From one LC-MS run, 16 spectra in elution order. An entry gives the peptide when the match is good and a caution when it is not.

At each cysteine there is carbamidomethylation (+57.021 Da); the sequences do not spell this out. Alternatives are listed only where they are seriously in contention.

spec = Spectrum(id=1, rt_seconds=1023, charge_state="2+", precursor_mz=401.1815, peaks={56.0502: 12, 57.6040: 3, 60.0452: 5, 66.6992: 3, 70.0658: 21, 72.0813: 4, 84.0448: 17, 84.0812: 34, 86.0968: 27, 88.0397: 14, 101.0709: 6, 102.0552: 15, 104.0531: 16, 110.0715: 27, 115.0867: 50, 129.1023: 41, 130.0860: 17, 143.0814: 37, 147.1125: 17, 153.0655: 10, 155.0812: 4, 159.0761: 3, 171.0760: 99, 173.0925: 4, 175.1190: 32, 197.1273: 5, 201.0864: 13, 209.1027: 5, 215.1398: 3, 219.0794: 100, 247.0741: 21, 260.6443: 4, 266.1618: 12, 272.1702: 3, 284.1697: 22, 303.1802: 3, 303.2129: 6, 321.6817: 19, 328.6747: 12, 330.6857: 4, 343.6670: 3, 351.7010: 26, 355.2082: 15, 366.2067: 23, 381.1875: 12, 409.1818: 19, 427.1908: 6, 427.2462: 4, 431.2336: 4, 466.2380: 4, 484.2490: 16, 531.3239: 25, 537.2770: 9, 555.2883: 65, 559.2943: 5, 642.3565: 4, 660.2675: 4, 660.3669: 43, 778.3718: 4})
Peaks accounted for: [(147.11, "y1"), (284.17, "y2"), (355.21, "y3"), (484.25, "y4"), (555.29, "y5"), (343.67, "y6^2"), (247.07, "b2"), (129.10, "y1-H2O"), (130.09, "y1-NH3"), (266.16, "y2-H2O"), (466.24, "y4-H2O"), (537.28, "y5-H2O"), (88.04, "a1"), (219.08, "a2"), (409.18, "internal AEAH"), (84.04, "E-H2O immonium"), (84.08, "K-NH3 immonium"), (102.06, "E immonium"), (104.05, "M immonium"), (110.07, "H immonium")]
Proposed sequence: DMAEAHK
Match confidence: 98%
Chemical formula: C32H52N10O12S | Share of listed intensity explained: 47%

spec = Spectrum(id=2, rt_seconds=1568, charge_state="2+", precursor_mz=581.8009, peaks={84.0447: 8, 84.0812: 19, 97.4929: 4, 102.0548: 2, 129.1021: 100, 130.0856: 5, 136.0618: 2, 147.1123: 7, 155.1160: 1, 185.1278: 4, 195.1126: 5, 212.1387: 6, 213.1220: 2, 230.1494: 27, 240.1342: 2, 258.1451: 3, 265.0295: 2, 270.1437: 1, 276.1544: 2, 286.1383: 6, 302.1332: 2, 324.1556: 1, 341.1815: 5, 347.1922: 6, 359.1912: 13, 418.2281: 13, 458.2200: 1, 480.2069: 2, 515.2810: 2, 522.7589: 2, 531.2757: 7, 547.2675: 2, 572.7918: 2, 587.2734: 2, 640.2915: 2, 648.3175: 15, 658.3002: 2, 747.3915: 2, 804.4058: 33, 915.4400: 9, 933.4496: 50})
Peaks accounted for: none
Proposed sequence: unassigned

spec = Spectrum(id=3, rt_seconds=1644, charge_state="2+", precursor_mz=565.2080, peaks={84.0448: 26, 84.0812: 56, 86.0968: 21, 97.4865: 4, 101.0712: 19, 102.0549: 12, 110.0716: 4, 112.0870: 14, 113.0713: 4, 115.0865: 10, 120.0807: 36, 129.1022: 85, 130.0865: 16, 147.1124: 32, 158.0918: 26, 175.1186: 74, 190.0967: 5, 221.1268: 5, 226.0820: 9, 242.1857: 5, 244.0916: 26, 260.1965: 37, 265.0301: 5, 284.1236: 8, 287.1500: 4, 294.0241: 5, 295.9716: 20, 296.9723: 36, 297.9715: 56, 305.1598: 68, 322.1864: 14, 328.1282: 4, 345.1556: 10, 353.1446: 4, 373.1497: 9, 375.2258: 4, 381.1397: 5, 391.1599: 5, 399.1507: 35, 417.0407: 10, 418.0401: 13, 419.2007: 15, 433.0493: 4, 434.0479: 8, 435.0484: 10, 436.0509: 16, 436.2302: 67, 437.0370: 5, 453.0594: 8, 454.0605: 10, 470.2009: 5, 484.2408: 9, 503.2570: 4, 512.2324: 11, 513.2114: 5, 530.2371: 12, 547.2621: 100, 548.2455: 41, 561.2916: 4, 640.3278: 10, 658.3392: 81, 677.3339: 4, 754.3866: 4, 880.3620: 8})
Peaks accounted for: none
Proposed sequence: unidentified

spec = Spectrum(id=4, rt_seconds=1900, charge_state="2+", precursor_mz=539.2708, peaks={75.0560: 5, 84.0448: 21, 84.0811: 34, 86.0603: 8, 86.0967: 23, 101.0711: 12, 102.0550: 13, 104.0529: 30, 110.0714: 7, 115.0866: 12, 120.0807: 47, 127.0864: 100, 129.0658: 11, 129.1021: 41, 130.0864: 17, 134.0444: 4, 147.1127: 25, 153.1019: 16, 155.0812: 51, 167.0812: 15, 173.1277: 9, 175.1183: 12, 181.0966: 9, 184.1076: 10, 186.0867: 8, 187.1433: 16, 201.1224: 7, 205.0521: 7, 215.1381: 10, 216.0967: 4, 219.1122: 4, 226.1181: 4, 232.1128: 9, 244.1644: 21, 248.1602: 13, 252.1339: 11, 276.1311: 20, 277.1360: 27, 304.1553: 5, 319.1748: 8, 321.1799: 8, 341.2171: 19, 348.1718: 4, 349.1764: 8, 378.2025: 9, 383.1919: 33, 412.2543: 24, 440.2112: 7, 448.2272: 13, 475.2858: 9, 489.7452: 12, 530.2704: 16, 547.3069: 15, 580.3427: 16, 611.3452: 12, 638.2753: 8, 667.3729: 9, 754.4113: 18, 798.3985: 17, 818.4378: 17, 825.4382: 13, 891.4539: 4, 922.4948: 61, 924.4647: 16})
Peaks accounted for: [(147.11, "y1"), (248.16, "y2"), (475.29, "y4"), (818.44, "y7"), (129.10, "y1-H2O"), (130.09, "y1-NH3"), (101.07, "a1"), (232.11, "a2"), (530.27, "p-H2O^2"), (84.04, "Q-NH3 immonium"), (84.08, "K-NH3 immonium"), (86.10, "L/I immonium"), (104.05, "M immonium")]
Proposed sequence: QMSQQNLTK
Match confidence: 80%
Another precursor seems to contribute: GPPASSPAPAPK (2+, m/z 538.79): b2 155.08, y2 244.16, b3 252.13, y4 412.25, y6 580.34, y7 667.37, y8 754.41, y10 922.49

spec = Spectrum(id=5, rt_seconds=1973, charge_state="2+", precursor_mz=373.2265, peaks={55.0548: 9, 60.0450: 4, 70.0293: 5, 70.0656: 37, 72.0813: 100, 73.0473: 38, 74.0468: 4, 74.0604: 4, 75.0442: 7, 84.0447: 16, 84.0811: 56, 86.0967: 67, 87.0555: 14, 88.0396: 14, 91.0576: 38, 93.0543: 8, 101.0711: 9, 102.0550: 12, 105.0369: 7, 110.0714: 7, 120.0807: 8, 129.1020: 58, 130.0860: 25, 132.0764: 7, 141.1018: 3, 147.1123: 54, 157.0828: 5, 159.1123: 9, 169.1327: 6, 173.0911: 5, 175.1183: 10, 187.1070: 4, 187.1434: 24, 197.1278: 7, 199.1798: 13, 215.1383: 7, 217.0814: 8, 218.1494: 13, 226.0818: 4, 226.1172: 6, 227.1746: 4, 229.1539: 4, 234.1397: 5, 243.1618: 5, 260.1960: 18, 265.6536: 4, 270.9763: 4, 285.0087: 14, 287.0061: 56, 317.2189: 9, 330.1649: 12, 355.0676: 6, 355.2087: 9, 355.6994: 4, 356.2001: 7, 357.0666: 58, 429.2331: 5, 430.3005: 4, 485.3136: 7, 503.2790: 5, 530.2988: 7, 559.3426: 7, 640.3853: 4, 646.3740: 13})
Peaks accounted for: [(147.11, "y1"), (218.15, "y2"), (317.22, "y3"), (430.30, "y4"), (559.34, "y5"), (646.37, "y6"), (187.11, "b2"), (429.23, "b4"), (129.10, "y1-H2O"), (130.09, "y1-NH3"), (159.11, "a2"), (330.16, "internal SEI"), (60.05, "S immonium"), (72.08, "V immonium"), (84.04, "E-H2O immonium"), (84.08, "K-NH3 immonium"), (86.10, "L/I immonium"), (102.06, "E immonium")]
Proposed sequence: VSEIVAK
Match confidence: 95%
Chemical formula: C33H60N8O11 | Share of listed intensity explained: 47%

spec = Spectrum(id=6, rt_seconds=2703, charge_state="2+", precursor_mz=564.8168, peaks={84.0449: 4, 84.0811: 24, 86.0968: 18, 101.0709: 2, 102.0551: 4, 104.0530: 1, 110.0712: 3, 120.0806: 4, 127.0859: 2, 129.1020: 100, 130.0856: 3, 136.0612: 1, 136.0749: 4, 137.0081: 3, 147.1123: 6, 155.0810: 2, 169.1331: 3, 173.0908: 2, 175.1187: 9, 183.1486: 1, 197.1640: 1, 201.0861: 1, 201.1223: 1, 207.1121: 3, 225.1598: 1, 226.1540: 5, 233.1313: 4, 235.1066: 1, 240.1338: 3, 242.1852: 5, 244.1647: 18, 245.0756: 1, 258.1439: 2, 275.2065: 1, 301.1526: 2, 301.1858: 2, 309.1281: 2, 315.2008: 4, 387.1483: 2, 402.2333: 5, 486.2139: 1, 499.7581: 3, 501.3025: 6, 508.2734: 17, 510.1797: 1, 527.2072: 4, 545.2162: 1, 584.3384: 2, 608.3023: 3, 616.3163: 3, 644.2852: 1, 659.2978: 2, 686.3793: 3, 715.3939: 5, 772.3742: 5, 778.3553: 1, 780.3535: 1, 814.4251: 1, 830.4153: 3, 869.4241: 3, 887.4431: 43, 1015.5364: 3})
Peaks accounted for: [(147.11, "y1"), (244.16, "y2"), (315.20, "y3"), (402.23, "y4"), (501.30, "y5"), (715.39, "y7"), (830.42, "y8"), (887.44, "y9"), (1015.54, "y10"), (508.27, "y10^2"), (242.19, "b2"), (814.43, "b8"), (129.10, "y1-H2O"), (130.09, "y1-NH3"), (226.15, "y2-H2O"), (869.42, "y9-H2O"), (499.76, "y10-NH3^2"), (225.16, "b2-NH3"), (240.13, "internal VSA-H2O"), (258.14, "internal VSA"), (387.15, "internal GDVD"), (84.08, "K-NH3 immonium"), (86.10, "L/I immonium")]
Proposed sequence: IKGDVDVSAPK
Match confidence: 95%
Chemical formula: C49H85N13O17 | Share of listed intensity explained: 74%

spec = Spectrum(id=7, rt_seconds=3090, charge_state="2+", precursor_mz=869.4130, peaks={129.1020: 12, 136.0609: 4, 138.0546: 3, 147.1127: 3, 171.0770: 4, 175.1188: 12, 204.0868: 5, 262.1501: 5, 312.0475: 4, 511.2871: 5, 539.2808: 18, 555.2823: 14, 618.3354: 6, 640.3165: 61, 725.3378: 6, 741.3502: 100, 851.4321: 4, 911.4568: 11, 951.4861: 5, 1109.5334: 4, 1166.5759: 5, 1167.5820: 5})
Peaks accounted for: none
Proposed sequence: unassigned

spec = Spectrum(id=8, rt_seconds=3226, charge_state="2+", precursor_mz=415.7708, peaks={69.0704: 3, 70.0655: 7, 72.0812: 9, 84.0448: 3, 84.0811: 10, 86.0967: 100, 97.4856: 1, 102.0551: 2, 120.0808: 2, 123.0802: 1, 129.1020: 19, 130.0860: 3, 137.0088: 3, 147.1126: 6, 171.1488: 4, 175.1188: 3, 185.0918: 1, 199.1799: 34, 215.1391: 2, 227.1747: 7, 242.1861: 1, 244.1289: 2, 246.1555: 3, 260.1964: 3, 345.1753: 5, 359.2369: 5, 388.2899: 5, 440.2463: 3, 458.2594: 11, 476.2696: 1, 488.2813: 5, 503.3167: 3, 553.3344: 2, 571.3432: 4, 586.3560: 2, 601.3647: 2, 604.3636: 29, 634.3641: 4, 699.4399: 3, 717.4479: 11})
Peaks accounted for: [(147.11, "y1"), (260.20, "y2"), (388.29, "y3"), (503.32, "y4"), (604.36, "y5"), (717.45, "y6"), (227.17, "b2"), (571.34, "b5"), (129.10, "y1-H2O"), (130.09, "y1-NH3"), (242.19, "y2-H2O"), (586.36, "y5-H2O"), (699.44, "y6-H2O"), (553.33, "b5-H2O"), (199.18, "a2"), (215.14, "internal LT"), (244.13, "internal DK"), (345.18, "internal TDK"), (458.26, "internal LTDK"), (84.08, "K-NH3 immonium"), (86.10, "L/I immonium")]
Proposed sequence: ILTDKLK
Match confidence: 95%
Chemical formula: C38H71N9O11 | Share of listed intensity explained: 81%

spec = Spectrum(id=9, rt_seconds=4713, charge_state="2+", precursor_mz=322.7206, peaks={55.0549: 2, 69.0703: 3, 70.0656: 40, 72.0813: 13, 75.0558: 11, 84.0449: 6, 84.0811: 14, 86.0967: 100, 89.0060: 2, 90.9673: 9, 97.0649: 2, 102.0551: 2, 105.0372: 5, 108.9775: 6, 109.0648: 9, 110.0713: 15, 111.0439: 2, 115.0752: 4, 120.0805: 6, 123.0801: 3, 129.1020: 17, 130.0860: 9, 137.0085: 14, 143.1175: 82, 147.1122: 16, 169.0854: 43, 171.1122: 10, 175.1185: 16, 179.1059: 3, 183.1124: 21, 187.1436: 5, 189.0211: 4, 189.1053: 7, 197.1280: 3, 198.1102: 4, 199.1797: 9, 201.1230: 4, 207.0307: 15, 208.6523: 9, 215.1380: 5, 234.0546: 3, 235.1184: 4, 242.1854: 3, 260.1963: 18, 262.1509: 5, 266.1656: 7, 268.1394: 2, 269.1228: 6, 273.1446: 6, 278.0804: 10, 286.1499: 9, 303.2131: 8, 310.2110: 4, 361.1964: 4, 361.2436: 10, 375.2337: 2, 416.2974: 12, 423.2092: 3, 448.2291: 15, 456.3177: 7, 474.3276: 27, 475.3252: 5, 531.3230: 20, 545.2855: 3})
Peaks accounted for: none
Proposed sequence: none found

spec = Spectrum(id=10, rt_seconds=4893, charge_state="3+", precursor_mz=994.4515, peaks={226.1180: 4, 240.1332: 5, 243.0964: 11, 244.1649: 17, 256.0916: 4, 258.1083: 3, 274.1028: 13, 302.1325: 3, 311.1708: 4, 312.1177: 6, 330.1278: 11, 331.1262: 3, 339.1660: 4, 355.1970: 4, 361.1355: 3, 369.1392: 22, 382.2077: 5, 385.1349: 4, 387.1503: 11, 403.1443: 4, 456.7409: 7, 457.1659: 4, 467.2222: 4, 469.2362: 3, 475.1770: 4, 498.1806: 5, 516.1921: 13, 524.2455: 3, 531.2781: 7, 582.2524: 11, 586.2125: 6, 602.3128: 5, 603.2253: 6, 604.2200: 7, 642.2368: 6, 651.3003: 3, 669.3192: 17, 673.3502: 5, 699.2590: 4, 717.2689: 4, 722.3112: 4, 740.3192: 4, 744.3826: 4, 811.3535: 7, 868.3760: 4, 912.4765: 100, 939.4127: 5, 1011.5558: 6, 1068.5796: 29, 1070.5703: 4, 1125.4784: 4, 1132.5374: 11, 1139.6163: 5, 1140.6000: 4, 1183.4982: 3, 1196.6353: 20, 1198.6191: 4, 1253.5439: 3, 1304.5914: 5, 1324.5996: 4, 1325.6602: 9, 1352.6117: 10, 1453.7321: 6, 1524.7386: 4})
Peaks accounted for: none
Proposed sequence: unidentified

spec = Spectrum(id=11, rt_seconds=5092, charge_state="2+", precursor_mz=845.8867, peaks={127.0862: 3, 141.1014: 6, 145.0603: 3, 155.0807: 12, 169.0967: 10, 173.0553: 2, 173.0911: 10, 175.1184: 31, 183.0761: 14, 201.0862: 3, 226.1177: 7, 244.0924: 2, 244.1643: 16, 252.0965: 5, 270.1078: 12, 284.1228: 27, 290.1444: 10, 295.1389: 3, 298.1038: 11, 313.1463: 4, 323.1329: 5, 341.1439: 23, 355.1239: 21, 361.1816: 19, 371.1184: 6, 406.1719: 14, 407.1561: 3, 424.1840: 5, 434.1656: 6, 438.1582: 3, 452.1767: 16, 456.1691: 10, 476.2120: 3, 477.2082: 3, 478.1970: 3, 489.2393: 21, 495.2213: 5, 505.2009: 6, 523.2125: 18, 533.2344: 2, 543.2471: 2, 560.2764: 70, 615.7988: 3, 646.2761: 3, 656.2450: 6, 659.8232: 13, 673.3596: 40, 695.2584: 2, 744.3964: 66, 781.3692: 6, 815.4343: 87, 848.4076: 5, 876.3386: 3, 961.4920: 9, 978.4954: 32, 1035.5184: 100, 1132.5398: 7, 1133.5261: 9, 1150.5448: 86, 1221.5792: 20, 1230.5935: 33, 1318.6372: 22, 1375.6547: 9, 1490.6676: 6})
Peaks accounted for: none
Proposed sequence: unidentified

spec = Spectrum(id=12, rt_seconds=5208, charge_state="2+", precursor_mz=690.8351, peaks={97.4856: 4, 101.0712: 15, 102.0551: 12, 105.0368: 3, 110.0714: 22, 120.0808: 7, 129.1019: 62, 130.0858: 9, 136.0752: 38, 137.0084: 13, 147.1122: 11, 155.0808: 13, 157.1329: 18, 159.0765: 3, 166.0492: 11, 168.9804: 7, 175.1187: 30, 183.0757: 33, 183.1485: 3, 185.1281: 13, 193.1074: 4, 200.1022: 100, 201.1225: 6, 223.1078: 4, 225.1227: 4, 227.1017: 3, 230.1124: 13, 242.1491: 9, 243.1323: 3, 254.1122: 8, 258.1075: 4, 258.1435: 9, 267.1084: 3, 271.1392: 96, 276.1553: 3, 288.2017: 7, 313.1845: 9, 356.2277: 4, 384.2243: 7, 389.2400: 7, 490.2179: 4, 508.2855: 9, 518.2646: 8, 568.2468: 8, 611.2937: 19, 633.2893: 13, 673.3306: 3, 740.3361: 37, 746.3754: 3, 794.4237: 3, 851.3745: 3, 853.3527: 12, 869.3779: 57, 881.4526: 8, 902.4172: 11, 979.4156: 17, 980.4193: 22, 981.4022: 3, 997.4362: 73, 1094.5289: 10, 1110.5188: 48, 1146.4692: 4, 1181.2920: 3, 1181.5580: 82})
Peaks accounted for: none
Proposed sequence: no peptide assigned

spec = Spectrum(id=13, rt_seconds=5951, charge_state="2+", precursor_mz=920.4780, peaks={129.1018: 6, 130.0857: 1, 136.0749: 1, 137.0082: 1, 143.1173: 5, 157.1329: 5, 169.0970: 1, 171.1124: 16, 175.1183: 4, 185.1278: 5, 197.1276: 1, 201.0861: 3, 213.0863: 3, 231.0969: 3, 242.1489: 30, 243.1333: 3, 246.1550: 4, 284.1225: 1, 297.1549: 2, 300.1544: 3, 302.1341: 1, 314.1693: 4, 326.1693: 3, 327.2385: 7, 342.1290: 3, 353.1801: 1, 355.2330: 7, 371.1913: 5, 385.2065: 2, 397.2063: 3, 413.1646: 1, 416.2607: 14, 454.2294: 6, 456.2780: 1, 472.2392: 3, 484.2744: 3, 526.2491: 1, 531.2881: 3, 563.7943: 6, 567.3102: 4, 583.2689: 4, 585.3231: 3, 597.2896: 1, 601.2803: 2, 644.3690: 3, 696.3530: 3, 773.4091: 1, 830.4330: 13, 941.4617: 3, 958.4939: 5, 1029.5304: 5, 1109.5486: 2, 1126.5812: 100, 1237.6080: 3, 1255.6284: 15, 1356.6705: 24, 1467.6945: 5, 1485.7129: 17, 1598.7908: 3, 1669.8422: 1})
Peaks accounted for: [(175.12, "y1"), (246.16, "y2"), (416.26, "y4"), (531.29, "y5"), (644.37, "y6"), (773.41, "y7"), (830.43, "y8"), (958.49, "y9"), (1029.53, "y10"), (1126.58, "y11"), (563.79, "y11^2"), (171.11, "b2"), (242.15, "b3"), (355.23, "b4"), (484.27, "b5"), (585.32, "b6"), (941.46, "y9-NH3"), (1109.55, "y11-NH3"), (1237.61, "y12-NH3"), (1467.69, "y14-NH3"), (567.31, "b6-H2O"), (696.35, "b7-NH3"), (143.12, "a2"), (327.24, "a4"), (456.28, "a5"), (157.13, "internal AI-CO"), (169.10, "internal PA"), (185.13, "internal AI"), (213.09, "internal ET-H2O"), (231.10, "internal ET"), (243.13, "internal IE"), (297.15, "internal QPA"), (300.15, "internal GEL"), (314.17, "internal AIE"), (472.24, "internal IETQ")]
Proposed sequence: AVAIETQPAQGELDAVAR isolated at M+1
Match confidence: 90%
Chemical formula: C78H131N23O28 | Share of listed intensity explained: 72%

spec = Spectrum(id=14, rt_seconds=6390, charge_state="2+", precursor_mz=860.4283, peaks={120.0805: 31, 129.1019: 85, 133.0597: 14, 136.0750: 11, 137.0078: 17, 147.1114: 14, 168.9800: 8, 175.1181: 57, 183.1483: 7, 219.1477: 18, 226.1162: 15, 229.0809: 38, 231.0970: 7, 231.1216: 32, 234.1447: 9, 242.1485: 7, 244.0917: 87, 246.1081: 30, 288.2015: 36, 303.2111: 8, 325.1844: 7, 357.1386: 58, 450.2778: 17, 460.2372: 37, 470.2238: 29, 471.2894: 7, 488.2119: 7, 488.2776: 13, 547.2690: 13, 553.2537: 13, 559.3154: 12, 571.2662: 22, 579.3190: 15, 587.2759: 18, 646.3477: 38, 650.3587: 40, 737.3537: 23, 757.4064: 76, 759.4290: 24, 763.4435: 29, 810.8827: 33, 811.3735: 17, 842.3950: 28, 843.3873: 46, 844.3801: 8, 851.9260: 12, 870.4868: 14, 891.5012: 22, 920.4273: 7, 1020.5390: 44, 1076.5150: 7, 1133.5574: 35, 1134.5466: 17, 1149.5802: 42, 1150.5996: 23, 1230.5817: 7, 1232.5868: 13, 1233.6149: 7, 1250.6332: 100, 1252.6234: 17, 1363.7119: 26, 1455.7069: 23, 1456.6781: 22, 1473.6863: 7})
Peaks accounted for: none
Proposed sequence: unassigned

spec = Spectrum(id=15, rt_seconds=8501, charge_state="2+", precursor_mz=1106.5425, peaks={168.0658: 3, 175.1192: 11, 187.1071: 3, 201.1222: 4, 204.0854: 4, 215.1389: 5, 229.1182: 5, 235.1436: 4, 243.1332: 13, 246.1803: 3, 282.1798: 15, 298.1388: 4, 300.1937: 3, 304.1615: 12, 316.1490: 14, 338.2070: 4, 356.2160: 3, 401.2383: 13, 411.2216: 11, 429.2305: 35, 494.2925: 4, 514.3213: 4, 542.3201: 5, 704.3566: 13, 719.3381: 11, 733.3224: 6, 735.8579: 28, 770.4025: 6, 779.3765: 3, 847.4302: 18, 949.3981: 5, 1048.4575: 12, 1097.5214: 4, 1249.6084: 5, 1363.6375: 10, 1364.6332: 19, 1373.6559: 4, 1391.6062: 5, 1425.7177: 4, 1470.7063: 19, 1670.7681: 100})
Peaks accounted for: none
Proposed sequence: unknown

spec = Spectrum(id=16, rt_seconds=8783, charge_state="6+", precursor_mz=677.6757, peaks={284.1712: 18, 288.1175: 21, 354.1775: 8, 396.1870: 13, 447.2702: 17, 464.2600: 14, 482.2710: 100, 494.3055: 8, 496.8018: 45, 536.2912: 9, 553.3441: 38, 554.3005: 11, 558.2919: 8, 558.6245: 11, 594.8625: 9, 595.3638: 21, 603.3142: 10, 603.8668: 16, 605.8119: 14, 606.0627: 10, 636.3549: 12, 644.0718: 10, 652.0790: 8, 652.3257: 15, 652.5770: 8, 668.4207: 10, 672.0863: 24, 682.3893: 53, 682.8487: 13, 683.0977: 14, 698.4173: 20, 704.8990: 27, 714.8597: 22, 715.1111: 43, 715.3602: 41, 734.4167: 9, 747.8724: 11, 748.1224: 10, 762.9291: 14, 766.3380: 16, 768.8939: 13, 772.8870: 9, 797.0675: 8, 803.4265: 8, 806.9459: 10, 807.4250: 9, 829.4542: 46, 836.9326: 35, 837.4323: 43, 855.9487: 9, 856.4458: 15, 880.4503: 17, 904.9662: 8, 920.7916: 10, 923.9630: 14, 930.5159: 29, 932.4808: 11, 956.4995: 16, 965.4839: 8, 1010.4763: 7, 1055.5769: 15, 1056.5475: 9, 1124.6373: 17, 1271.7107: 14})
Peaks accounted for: none
Proposed sequence: unassigned

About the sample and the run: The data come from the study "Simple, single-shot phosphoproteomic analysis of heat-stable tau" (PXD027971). The study covers Macaca mulatta and Rattus norvegicus. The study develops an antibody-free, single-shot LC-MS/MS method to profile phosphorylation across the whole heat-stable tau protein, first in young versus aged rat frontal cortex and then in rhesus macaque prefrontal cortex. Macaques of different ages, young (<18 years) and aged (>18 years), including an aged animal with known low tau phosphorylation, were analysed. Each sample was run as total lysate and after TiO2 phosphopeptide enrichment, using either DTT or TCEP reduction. Conditions of this sample: material: dorsolateral prefrontal cortex; time: 15.5 years of age; age group: young; extract: heat-stable fraction, total lysate (unenriched). The proteins were cleaved with trypsin. The instrument used was Q Exactive.